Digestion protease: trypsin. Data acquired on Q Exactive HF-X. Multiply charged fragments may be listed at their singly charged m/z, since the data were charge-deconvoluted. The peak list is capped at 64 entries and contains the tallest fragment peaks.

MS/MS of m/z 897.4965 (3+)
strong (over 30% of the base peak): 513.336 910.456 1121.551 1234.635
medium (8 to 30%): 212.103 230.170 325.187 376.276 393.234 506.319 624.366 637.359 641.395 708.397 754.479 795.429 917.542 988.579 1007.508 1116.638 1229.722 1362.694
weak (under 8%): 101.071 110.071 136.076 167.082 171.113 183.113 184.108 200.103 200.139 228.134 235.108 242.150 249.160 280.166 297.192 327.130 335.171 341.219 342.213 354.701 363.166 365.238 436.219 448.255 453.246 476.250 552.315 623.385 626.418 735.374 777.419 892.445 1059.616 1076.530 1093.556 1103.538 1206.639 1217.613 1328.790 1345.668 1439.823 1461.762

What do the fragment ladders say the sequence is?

The precursor sits at m/z 897.4965 with charge 3+, so the neutral mass is 2689.468 Da.

y-ion series, C-terminus onward, starting at 19.018 (water plus a proton):
y1 376.276: +357.258 = K(+229.16)
y2 513.336: +137.060 = H
y3 641.395: +128.059 = Q
y4 754.479: +113.084 = L/I
y5 917.542: +163.063 = Y
y6 988.579: +71.037 = A
y7 1059.616: +71.037 = A
y8 1116.638: +57.022 = G
y9 1229.722: +113.084 = L/I
y10 1328.790: +99.068 = V
From the final y ion to the whole peptide (MH+): 1361.68 = a gap that this step does not resolve

b ions in order from the N-terminus, measured from a proton (1.007):
b1 393.234: +392.227 = Y with the terminal +229.16
b2 506.319: +113.085 = L/I
b3 637.359: +131.040 = M
b4 708.397: +71.038 = A
b5 795.429: +87.032 = S
b6 910.456: +115.027 = D
b7 1007.508: +97.052 = P
b8 1121.551: +114.043 = N
b9 1234.635: +113.084 = L/I
b10 1362.694: +128.059 = Q
b11 1461.762: +99.068 = V

The assignment is (+229.16)-YLMASDPNLQVLGAAYIQHK(+229.16), and calculation gives its mass as 2689.467 Da. Note that the steps do not separate L from I.

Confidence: 99%
Assignments:
y1 +K(+229.16)	376.28
y2 +H	513.34
y3 +Q	641.40
y4 +I	754.48
y5 +Y	917.54
y6 +A	988.58
y7 +A	1059.62
y8 +G	1116.64
y9 +L	1229.72
y10 +V	1328.79
b1 +(+229.16)-Y	393.23
b2 +L	506.32
b3 +M	637.36
b4 +A	708.40
b5 +S	795.43
b6 +D	910.46
b7 +P	1007.51
b8 +N	1121.55
b9 +L	1234.64
b10 +Q	1362.69
b11 +V	1461.76
y3-H2O	623.39
y3-NH3	624.37
y11-NH3	1439.82
b5-H2O	777.42
b6-H2O	892.45
b8-H2O	1103.54
b9-NH3	1217.61
b10-NH3	1345.67
a1	365.24
a8	1093.56
a9	1206.64
LG internal	171.11
PN-CO internal	184.11
GAA internal	200.10
NL-CO internal	200.14
PN internal	212.10
NL internal	228.13
AY internal	235.11
LQ internal	242.15
PNL internal	325.19
DPN internal	327.13
LQV internal	341.22
GAAY internal	363.17
PNLQ internal	453.25
AYIQ internal	476.25
PNLQV internal	552.32
Imm-Q	101.07
Imm-H	110.07
Imm-Y	136.08
whole tag	230.17